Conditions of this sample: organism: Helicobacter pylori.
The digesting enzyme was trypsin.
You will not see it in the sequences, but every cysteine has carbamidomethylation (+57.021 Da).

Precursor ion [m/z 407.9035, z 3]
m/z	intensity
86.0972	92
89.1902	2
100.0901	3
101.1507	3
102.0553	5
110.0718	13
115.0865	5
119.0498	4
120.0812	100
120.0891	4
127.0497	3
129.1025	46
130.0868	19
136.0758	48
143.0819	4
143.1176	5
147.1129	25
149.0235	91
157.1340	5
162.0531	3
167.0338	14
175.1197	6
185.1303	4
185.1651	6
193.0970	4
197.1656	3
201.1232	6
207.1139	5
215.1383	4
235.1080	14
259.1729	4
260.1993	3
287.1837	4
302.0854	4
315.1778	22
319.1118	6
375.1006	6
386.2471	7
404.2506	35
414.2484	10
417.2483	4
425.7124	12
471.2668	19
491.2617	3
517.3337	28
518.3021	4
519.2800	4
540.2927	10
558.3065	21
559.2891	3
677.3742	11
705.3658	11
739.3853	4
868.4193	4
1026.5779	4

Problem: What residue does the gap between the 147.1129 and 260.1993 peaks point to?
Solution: A gap of 113.0864 fits leucine or isoleucine (L/I), residue mass 113.0841.

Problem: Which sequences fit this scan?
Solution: RSAVGSFLGSLK - 99%

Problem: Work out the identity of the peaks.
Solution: 120.0812 F immonium; 86.0972 L/I immonium; 129.1025 y1-H2O; 404.2506 y4; 517.3337 y5; 147.1129 y1; 315.1778 b3; 558.3065 b6; 471.2668 b5; 130.0868 y1-NH3; 235.1080 internal-SF; 705.3658 b7; 677.3742 a7; 540.2927 b6-H2O; 414.2484 b4; 386.2471 y4-H2O; 201.1232 internal-SL; 207.1139 internal-SF-CO; 287.1837 a3; 259.1729 y5++; 260.1993 y2

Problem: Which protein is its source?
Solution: Acetyl-CoA acetyltransferase (AM496_06890, A0ABD4B4R1, Helicobacter pylori), residues 11 to 22 (shared; other genes: 36).

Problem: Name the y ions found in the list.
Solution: y1, y2, y4 and y5.